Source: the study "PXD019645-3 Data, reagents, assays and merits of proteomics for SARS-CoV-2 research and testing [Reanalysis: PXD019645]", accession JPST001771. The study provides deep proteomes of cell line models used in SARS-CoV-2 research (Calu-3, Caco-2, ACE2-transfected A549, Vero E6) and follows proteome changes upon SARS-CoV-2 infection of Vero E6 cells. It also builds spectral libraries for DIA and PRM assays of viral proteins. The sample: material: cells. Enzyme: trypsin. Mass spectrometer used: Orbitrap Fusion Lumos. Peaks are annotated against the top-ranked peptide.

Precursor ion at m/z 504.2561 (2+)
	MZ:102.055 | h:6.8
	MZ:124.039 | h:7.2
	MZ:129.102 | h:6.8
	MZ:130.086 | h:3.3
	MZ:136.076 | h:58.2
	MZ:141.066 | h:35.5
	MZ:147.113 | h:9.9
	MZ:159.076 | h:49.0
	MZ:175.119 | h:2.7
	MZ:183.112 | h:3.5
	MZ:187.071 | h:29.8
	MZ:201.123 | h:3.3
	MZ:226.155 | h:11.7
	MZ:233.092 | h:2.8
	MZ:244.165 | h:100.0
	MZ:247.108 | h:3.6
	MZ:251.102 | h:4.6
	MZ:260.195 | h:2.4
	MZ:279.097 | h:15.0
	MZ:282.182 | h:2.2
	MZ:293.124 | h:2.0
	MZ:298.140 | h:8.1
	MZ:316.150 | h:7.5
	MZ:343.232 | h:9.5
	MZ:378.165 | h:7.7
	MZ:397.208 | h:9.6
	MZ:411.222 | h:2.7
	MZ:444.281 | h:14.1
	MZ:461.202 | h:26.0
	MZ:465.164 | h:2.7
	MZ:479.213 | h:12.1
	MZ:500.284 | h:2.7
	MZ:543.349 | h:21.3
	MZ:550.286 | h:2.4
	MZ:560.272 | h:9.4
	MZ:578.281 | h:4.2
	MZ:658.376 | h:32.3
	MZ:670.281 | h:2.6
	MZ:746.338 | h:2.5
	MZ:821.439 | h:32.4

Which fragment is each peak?
* 147.113 = y1
* 244.165 = y2
* 343.232 = y3
* 444.281 = y4
* 543.349 = y5
* 658.376 = y6
* 821.439 = y7
* 411.222 = y7^2
* 187.071 = b2
* 465.164 = b4
* 129.102 = y1-18
* 130.086 = y1-17
* 226.155 = y2-18
* 746.338 = b7-18
* 159.076 = a2
* 183.112 = internal-VT-18
* 201.123 = internal-VT
* 251.102 = internal-YD-28
* 279.097 = internal-YD
* 298.140 = internal-DVT-18
* 316.150 = internal-DVT
* 378.165 = internal-YDV
* 479.213 = internal-YDVT
* 102.055 = E immonium
* 136.076 = Y immonium

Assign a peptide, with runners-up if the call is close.
GEYDVTVPK
Confidence: 0.99

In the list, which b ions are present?
b2 and b4.

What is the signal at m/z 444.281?
The ion y4 gives the peak at m/z 444.281; it corresponds to the last 4 residues (TVPK), charge 1+.

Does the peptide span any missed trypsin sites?
None present.